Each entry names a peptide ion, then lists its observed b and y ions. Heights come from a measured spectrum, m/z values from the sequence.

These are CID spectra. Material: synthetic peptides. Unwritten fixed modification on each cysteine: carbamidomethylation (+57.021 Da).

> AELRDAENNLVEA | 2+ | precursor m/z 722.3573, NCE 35
- mz=219.098; h=0.030; label=y2
- mz=318.166; h=0.050; label=y3
- mz=431.250; h=0.010; label=y4
- mz=470.272; h=0.010; label=b4
- mz=507.236; h=0.030; label=b9^2
- mz=563.778; h=0.250; label=b10^2
- mz=585.299; h=0.020; label=b5
- mz=613.312; h=0.640; label=b11^2
- mz=622.318; h=0.050; label=y11^2
- mz=656.336; h=0.070; label=b6
- mz=659.336; h=0.040; label=y6
- mz=677.833; h=1.000; label=b12^2
- mz=686.839; h=0.010; label=y12^2
- mz=785.379; h=0.060; label=b7
- mz=788.378; h=0.010; label=y7
- mz=899.422; h=0.050; label=b8
- mz=974.443; h=0.010; label=y9
- mz=1013.465; h=0.070; label=b9
- mz=1126.549; h=0.270; label=b10
- mz=1130.544; h=0.020; label=y10
- mz=1225.617; h=0.630; label=b11

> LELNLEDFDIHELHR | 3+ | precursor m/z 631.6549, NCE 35
- mz=243.134; h=0.110; label=b2
- mz=356.218; h=0.020; label=b3
- mz=402.727; h=0.030; label=y6^2
- mz=425.262; h=0.010; label=y3
- mz=470.261; h=0.020; label=b4
- mz=533.775; h=0.040; label=y8^2
- mz=583.345; h=0.030; label=b5
- mz=591.289; h=0.050; label=y9^2
- mz=655.810; h=0.120; label=y10^2
- mz=712.388; h=0.050; label=b6
- mz=769.373; h=0.270; label=y12^2
- mz=825.915; h=1.000; label=y13^2
- mz=827.415; h=0.190; label=b7
- mz=890.437; h=0.090; label=y14^2

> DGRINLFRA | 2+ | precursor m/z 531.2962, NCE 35
- mz=329.157; h=0.020; label=b3
- mz=393.224; h=0.020; label=y3
- mz=442.241; h=0.020; label=b4
- mz=445.272; h=0.010; label=y7^2
- mz=473.783; h=1.000; label=y8^2
- mz=486.772; h=0.060; label=b8^2
- mz=506.309; h=0.020; label=y4
- mz=556.284; h=0.010; label=b5
- mz=620.352; h=0.060; label=y5
- mz=669.368; h=0.040; label=b6
- mz=733.436; h=0.080; label=y6
- mz=816.436; h=0.040; label=b7

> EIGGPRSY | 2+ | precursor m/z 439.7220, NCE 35
- mz=182.081; h=0.350; label=y1
- mz=243.134; h=0.160; label=b2
- mz=261.637; h=0.150; label=y4^2
- mz=269.113; h=0.450; label=y2
- mz=290.148; h=0.060; label=y5^2
- mz=300.155; h=0.010; label=b3
- mz=318.659; h=0.960; label=y6^2
- mz=349.185; h=0.040; label=b7^2
- mz=357.177; h=0.020; label=b4
- mz=375.201; h=0.050; label=y7^2
- mz=425.214; h=0.050; label=y3
- mz=522.267; h=1.000; label=y4
- mz=579.289; h=0.170; label=y5
- mz=610.331; h=0.010; label=b6
- mz=636.310; h=0.970; label=y6
- mz=697.363; h=0.070; label=b7

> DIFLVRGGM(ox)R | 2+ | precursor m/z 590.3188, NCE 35
- mz=175.119; h=0.167; label=y1
- mz=229.118; h=0.125; label=b2
- mz=322.154; h=0.042; label=y2
- mz=376.187; h=0.125; label=b3
- mz=402.729; h=0.083; label=y7^2
- mz=436.197; h=0.083; label=y4
- mz=476.263; h=1.000; label=y8^2
- mz=489.271; h=0.250; label=b4
- mz=532.805; h=0.583; label=y9^2
- mz=691.367; h=0.083; label=y6
- mz=744.440; h=0.375; label=b6
- mz=804.451; h=0.292; label=y7
- mz=858.483; h=0.083; label=b8
- mz=951.519; h=0.333; label=y8
- mz=1005.519; h=0.083; label=b9

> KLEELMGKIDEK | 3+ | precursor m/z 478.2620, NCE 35
- mz=147.113; h=0.027; label=y1
- mz=242.186; h=0.014; label=b2
- mz=276.155; h=0.406; label=y2
- mz=345.195; h=0.027; label=y6^2
- mz=371.229; h=0.027; label=b3
- mz=391.182; h=0.014; label=y3
- mz=410.715; h=0.027; label=y7^2
- mz=465.260; h=0.014; label=b8^2
- mz=500.271; h=0.027; label=b4
- mz=504.266; h=0.054; label=y4
- mz=521.802; h=0.054; label=b9^2
- mz=531.779; h=0.054; label=y9^2
- mz=579.315; h=1.000; label=b10^2
- mz=596.300; h=0.392; label=y10^2
- mz=613.356; h=0.068; label=b5
- mz=643.837; h=0.068; label=b11^2
- mz=652.842; h=0.500; label=y11^2
- mz=689.383; h=0.081; label=y6
- mz=744.396; h=0.068; label=b6
- mz=801.417; h=0.027; label=b7
- mz=820.423; h=0.027; label=y7

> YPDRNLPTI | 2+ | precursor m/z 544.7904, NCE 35
- mz=233.150; h=0.080; label=y2
- mz=261.123; h=0.030; label=b2
- mz=330.202; h=0.560; label=y3
- mz=357.219; h=0.010; label=y6^2
- mz=376.150; h=0.040; label=b3
- mz=380.193; h=0.030; label=b6^2
- mz=414.732; h=0.120; label=y7^2
- mz=428.719; h=0.190; label=b7^2
- mz=443.286; h=0.030; label=y4
- mz=463.259; h=0.300; label=y8^2
- mz=479.243; h=0.640; label=b8^2
- mz=532.251; h=0.020; label=b4
- mz=646.294; h=0.030; label=b5
- mz=713.430; h=0.040; label=y6
- mz=759.378; h=1.000; label=b6
- mz=828.457; h=0.080; label=y7
- mz=925.510; h=0.040; label=y8
- mz=957.479; h=0.070; label=b8

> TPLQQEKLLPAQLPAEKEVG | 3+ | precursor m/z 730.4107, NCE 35
- mz=312.192; h=0.049; label=b3
- mz=365.193; h=0.220; label=y7^2
- mz=421.735; h=0.049; label=y8^2
- mz=432.245; h=0.098; label=y4
- mz=440.250; h=0.073; label=b4
- mz=469.769; h=0.098; label=b8^2
- mz=526.311; h=0.415; label=b9^2
- mz=561.288; h=0.220; label=y5
- mz=568.309; h=0.073; label=b5
- mz=569.809; h=0.951; label=y11^2
- mz=574.837; h=0.049; label=b10^2
- mz=610.356; h=0.244; label=b11^2
- mz=626.351; h=0.146; label=y12^2
- mz=632.325; h=0.122; label=y6
- mz=674.385; h=0.683; label=b12^2
- mz=682.893; h=0.024; label=y13^2
- mz=697.352; h=0.244; label=b6
- mz=746.940; h=0.049; label=y14^2
- mz=779.454; h=0.073; label=b14^2
- mz=811.462; h=0.122; label=y15^2
- mz=814.972; h=0.049; label=b15^2
- mz=825.446; h=0.098; label=b7
- mz=842.462; h=0.317; label=y8
- mz=875.491; h=0.122; label=y16^2
- mz=879.493; h=0.317; label=b16^2
- mz=938.531; h=0.171; label=b8
- mz=939.520; h=0.171; label=y17^2
- mz=943.541; h=0.195; label=b17^2
- mz=970.520; h=0.098; label=y9
- mz=996.062; h=0.122; label=y18^2
- mz=1008.062; h=1.000; label=b18^2
- mz=1041.557; h=0.073; label=y10
- mz=1051.615; h=0.951; label=b9
- mz=1057.596; h=0.049; label=b19^2
- mz=1138.610; h=0.439; label=y11
- mz=1219.704; h=0.049; label=b11
- mz=1347.763; h=0.024; label=b12
- mz=1460.847; h=0.049; label=b13

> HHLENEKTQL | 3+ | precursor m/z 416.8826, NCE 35
- mz=132.102; h=0.100; label=y1
- mz=194.608; h=0.033; label=b3^2
- mz=245.155; h=0.133; label=y4^2
- mz=259.130; h=0.800; label=b4^2
- mz=260.160; h=0.050; label=y2
- mz=275.125; h=0.167; label=b2
- mz=309.676; h=0.017; label=y5^2
- mz=316.151; h=0.250; label=b5^2
- mz=361.208; h=0.283; label=y3
- mz=366.698; h=0.400; label=y6^2
- mz=380.672; h=0.333; label=b6^2
- mz=388.209; h=0.117; label=b3
- mz=444.720; h=0.100; label=b7^2
- mz=487.761; h=0.083; label=y8^2
- mz=489.303; h=0.233; label=y4
- mz=495.244; h=0.117; label=b8^2
- mz=517.252; h=0.317; label=b4
- mz=559.273; h=1.000; label=b9^2
- mz=618.346; h=0.100; label=y5
- mz=631.295; h=0.033; label=b5
- mz=732.389; h=0.183; label=y6
- mz=760.337; h=0.067; label=b6

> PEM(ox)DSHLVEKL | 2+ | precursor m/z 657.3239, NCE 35
- mz=227.103; h=0.049; label=b2
- mz=260.197; h=0.066; label=y2
- mz=301.200; h=0.016; label=y5^2
- mz=357.132; h=0.066; label=b6^2
- mz=374.138; h=0.033; label=b3
- mz=389.239; h=0.066; label=y3
- mz=413.245; h=0.394; label=y7^2
- mz=413.674; h=0.033; label=b7^2
- mz=463.208; h=0.016; label=b8^2
- mz=488.308; h=0.098; label=y4
- mz=489.165; h=0.098; label=b4
- mz=527.729; h=0.197; label=b9^2
- mz=544.276; h=0.344; label=y9^2
- mz=576.197; h=0.049; label=b5
- mz=591.777; h=1.000; label=b10^2
- mz=601.392; h=0.246; label=y5
- mz=608.798; h=0.115; label=y10^2
- mz=713.256; h=0.033; label=b6
- mz=738.451; h=0.033; label=y6
- mz=825.483; h=0.066; label=y7
- mz=826.340; h=0.115; label=b7
- mz=925.408; h=0.180; label=b8
- mz=940.510; h=0.049; label=y8
- mz=1054.451; h=0.197; label=b9
- mz=1087.545; h=0.066; label=y9
- mz=1182.546; h=0.033; label=b10

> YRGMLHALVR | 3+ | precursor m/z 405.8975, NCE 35
- mz=175.119; h=0.051; label=y1
- mz=274.187; h=0.081; label=y2
- mz=298.187; h=0.252; label=y5^2
- mz=320.172; h=0.020; label=b2
- mz=354.729; h=0.020; label=y6^2
- mz=377.193; h=0.010; label=b3
- mz=379.692; h=0.849; label=b6^2
- mz=387.271; h=0.384; label=y3
- mz=415.211; h=0.252; label=b7^2
- mz=448.760; h=0.040; label=y8^2
- mz=458.309; h=1.000; label=y4
- mz=471.753; h=0.091; label=b8^2
- mz=508.234; h=0.081; label=b4
- mz=521.287; h=0.020; label=b9^2
- mz=526.811; h=0.010; label=y9^2
- mz=595.367; h=0.081; label=y5
- mz=621.318; h=0.414; label=b5

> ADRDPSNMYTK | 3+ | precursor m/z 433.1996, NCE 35
- mz=147.113; h=0.021; label=y1
- mz=187.071; h=0.043; label=b2
- mz=229.603; h=0.192; label=b4^2
- mz=248.160; h=0.106; label=y2
- mz=271.636; h=0.085; label=y4^2
- mz=278.130; h=0.085; label=b5^2
- mz=321.646; h=0.958; label=b6^2
- mz=328.657; h=0.213; label=y5^2
- mz=343.172; h=0.043; label=b3
- mz=372.173; h=0.043; label=y6^2
- mz=378.667; h=0.298; label=b7^2
- mz=411.224; h=1.000; label=y3
- mz=420.700; h=0.958; label=y7^2
- mz=444.187; h=0.149; label=b8^2
- mz=458.199; h=0.617; label=b4
- mz=478.213; h=0.021; label=y8^2
- mz=525.719; h=0.170; label=b9^2
- mz=542.264; h=0.724; label=y4
- mz=555.252; h=0.128; label=b5
- mz=556.264; h=0.192; label=y9^2
- mz=576.243; h=0.128; label=b10^2
- mz=613.777; h=0.255; label=y10^2
- mz=642.284; h=0.213; label=b6
- mz=656.307; h=0.851; label=y5
- mz=743.339; h=0.043; label=y6
- mz=756.327; h=0.106; label=b7
- mz=840.392; h=0.043; label=y7

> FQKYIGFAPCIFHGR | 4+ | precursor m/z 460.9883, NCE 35
- mz=172.761; h=0.010; label=y4^3
- mz=175.119; h=0.020; label=y1
- mz=185.103; h=0.020; label=y3^2
- mz=232.140; h=0.020; label=y2
- mz=258.638; h=0.030; label=y4^2
- mz=276.134; h=0.060; label=b2
- mz=296.150; h=0.140; label=y7^3
- mz=315.180; h=0.020; label=y5^2
- mz=319.829; h=0.050; label=y8^3
- mz=340.692; h=0.080; label=b5^2
- mz=369.199; h=0.120; label=y3
- mz=387.859; h=0.060; label=y10^3
- mz=395.195; h=0.050; label=y6^2
- mz=404.229; h=0.080; label=b3
- mz=425.554; h=0.050; label=y11^3
- mz=442.737; h=0.220; label=b7^2
- mz=443.721; h=1.000; label=y7^2
- mz=478.255; h=0.040; label=b8^2
- mz=479.240; h=0.330; label=y8^2
- mz=516.268; h=0.050; label=y4
- mz=522.606; h=0.190; label=y13^3
- mz=526.782; h=0.020; label=b9^2
- mz=537.271; h=0.010; label=b13^3
- mz=552.774; h=0.180; label=y9^2
- mz=556.278; h=0.010; label=b14^3
- mz=565.293; h=0.040; label=y14^3
- mz=567.293; h=0.070; label=b4
- mz=581.285; h=0.540; label=y10^2
- mz=606.797; h=0.040; label=b10^2
- mz=629.352; h=0.020; label=y5
- mz=637.827; h=0.020; label=y11^2
- mz=663.339; h=0.030; label=b11^2
- mz=680.377; h=0.070; label=b5
- mz=719.358; h=0.030; label=y12^2
- mz=737.398; h=0.040; label=b6
- mz=789.382; h=0.020; label=y6
- mz=884.466; h=0.020; label=b7
- mz=886.435; h=0.030; label=y7
- mz=955.504; h=0.010; label=b8